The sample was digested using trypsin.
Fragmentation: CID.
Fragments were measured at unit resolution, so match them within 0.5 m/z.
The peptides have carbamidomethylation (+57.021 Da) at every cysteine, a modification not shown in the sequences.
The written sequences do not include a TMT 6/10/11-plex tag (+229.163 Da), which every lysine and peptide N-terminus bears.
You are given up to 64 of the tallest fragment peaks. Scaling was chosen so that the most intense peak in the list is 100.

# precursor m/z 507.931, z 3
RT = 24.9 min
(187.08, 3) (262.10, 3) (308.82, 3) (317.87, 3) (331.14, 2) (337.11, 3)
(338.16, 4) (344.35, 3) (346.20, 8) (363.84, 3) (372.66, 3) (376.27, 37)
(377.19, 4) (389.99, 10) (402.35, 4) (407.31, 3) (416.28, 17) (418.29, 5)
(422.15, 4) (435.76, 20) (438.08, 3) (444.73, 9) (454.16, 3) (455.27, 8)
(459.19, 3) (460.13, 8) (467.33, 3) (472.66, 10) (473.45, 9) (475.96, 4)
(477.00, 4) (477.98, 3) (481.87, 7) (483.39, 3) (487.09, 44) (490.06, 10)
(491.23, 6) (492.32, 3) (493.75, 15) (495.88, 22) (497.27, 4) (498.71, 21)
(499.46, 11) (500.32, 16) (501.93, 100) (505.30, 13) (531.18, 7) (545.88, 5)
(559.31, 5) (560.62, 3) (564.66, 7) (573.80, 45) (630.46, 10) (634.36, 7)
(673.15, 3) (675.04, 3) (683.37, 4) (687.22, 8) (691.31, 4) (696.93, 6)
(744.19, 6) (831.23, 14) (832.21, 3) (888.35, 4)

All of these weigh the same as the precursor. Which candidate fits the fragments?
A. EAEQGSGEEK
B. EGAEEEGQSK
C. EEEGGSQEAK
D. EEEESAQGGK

A fits best. Matched b and y ions: 14 for A, 4 for B, 1 for C and 2 for D.

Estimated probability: 99%
Assignments: p-H2O+++ at 501.93, b9++ at 573.80, y1 at 376.27, b7-H2O++ at 435.76, b6++ at 416.28, b8-H2O++ at 500.32, y2 at 505.30, y5++ at 389.99, b7++ at 444.73, y4++ at 346.20, y3 at 634.36, b3 at 559.31, y6++ at 418.29, y4 at 691.31, b7 at 888.35, y1 M+1 at 377.19, b5++ at 372.66